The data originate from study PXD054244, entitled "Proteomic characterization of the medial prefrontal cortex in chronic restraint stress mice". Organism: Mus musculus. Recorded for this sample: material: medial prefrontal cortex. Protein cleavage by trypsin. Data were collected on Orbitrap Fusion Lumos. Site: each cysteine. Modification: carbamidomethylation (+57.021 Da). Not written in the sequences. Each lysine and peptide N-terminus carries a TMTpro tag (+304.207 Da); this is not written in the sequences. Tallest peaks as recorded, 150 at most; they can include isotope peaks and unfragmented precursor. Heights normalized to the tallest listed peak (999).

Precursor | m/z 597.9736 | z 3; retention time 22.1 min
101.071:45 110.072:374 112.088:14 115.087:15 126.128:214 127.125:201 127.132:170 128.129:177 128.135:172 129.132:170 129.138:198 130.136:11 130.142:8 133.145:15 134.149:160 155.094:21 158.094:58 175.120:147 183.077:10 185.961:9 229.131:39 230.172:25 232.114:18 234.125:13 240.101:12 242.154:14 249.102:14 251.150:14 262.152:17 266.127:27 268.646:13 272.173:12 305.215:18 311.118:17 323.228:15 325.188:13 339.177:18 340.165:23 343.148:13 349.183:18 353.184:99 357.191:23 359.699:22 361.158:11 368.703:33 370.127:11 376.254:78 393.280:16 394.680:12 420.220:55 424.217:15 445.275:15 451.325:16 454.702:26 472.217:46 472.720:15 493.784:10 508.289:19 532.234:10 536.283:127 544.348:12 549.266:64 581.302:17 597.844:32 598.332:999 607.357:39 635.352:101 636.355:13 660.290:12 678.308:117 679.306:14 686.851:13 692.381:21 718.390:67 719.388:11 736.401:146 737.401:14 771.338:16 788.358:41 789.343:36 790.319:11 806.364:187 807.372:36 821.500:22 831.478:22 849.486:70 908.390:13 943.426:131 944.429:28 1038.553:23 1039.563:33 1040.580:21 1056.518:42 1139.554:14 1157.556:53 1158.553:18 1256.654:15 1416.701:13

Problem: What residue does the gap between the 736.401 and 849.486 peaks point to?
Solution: The gap amounts to 113.085; the matching residue is leucine or isoleucine (L/I) at residue mass 113.084.

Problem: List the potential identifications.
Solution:
1. ACVTLHQEEASSR (near certain)

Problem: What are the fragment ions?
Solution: 101.071: imm(Q), 110.072: imm(H), 112.088: imm(R-NH3), 126.128: reporter, 127.125: reporter, 127.132: reporter, 128.129: reporter, 128.135: reporter, 129.132: reporter, 129.138: reporter, 130.136: reporter, 130.142: reporter, 133.145: reporter, 134.149: reporter, 158.094: y1-NH3, 175.120: y1, 251.150: internal LH, 262.152: y2, 266.127: y5-H2O(2+), 305.215: tag ion, 343.148: internal CVT-H2O, 349.183: y3, 361.158: internal CVT, 376.254: b1, 394.680: y7-H2O(2+), 420.220: y4, 472.217: y8(2+), 472.720: y8(2+) M+1, 508.289: a2, 532.234: y5-NH3, 536.283: b2, 549.266: y5, 607.357: a3, 635.352: b3, 636.355: b3 M+1, 660.290: y6-H2O, 678.308: y6, 679.306: y6 M+1, 686.851: b9(2+), 718.390: b4-H2O, 719.388: b4-H2O M+1, 736.401: b4, 737.401: b4 M+1, 788.358: y7-H2O, 789.343: y7-NH3, 806.364: y7, 807.372: y7 M+1, 831.478: b5-H2O, 849.486: b5, 943.426: y8, 944.429: y8 M+1, 1056.518: y9, 1139.554: y10-H2O, 1157.556: y10, 1158.553: y10 M+1

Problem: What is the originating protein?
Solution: Semaphorin-4D (Sema4d, O09126), residues 528 to 540.

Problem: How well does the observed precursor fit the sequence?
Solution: The error is +4.7 ppm, given a calculated m/z of 597.9708.

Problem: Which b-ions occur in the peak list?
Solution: b1, b2, b3, b4, b5 and b9.